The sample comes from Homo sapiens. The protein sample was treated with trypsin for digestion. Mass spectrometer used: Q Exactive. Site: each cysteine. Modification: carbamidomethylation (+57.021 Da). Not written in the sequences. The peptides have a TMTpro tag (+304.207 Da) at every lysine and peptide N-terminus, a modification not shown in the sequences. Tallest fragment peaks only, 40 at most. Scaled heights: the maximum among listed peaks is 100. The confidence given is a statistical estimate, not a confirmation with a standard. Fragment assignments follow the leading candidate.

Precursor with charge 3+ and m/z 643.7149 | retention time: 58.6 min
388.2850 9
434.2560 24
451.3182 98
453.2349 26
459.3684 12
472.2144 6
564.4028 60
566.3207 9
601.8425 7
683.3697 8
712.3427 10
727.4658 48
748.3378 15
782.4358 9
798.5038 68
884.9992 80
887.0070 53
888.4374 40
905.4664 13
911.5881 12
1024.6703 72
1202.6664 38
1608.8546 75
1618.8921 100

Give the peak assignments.
451.32 (y1), 564.40 (y2), 727.47 (y3), 798.50 (y4), 911.59 (y5), 1024.67 (y6), 434.26 (b1), 905.47 (b5), 453.23 (b5²⁺), 566.32 (b7²⁺), 1202.67 (b8), 601.84 (b8²⁺), 683.37 (b9²⁺), 888.44 (b5-NH3), 472.21 (internal ERAD)

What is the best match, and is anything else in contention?
EERADLIAYLK
Assignment confidence: high
Lower-ranked matches: n/a

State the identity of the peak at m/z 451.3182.
The signal at m/z 451.3182 corresponds to y1, namely the last residue (K), charge 1+.

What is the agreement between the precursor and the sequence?
The calculated m/z comes out at 643.7149, for an error of 0.0 ppm.

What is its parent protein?
Cytochrome c (CYCS, P99999), residues 90 to 100.

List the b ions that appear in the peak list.
b1, b5, b7, b8 and b9.